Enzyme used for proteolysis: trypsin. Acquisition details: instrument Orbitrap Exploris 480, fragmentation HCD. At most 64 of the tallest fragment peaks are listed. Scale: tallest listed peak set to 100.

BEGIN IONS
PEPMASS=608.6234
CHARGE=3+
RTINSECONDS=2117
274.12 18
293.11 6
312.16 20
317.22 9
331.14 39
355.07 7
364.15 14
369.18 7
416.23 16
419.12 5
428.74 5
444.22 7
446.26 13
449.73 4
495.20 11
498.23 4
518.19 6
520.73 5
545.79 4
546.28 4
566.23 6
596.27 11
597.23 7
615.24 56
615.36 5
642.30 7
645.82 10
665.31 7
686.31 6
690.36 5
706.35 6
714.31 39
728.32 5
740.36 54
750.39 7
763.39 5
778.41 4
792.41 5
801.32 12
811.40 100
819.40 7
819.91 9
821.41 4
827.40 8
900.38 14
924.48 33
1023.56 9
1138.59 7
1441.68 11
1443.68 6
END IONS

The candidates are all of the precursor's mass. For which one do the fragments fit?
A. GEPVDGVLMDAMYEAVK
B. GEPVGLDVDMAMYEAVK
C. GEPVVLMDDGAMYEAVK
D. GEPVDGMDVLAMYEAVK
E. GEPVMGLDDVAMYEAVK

D fits best.

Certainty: 0.99
Fragment assignments: 293.11 = int YE, 312.16 = int PVD, 317.22 = y3, 364.15 = int YEA, 369.18 = int PVDG, 419.12 = int DGMD, 446.26 = y4, 498.23 = b5, 615.24 = int PVDGMD, 740.36 = y6, 801.32 = b8, 811.40 = y7, 819.40 = y15²⁺, 819.91 = y15²⁺+i, 900.38 = b9, 924.48 = y8, 1023.56 = y9, 1138.59 = y10, 1441.68 = y13